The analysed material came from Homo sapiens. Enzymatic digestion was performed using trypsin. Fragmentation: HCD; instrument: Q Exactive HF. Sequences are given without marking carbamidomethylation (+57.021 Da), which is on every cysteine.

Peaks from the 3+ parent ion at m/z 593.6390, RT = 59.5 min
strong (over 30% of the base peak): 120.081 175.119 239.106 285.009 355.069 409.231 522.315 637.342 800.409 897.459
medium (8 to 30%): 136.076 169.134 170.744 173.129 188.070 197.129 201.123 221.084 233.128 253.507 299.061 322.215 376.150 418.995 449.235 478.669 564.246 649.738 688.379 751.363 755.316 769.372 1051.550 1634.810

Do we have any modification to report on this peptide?
No.

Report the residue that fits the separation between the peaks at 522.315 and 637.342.
The gap amounts to 115.027; the matching residue is aspartate (D) at residue mass 115.027.

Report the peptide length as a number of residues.
Its length is 15 residues.

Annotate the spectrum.
175.119 y1 +R, 409.231 y3 +PH, 522.315 y4 +I, 637.342 y5 +D, 800.409 y6 +Y, 897.459 y7 +P, 449.235 y7++, 197.129 b2 +PV, 769.372 b7, 751.363 b7-H2O, 169.134 a2, 173.129 int SL-CO, 201.123 int SL, 376.150 int PYD, 136.076 Y immonium

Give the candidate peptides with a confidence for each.
PVINEESLPYDIPHR (confidence 0.99)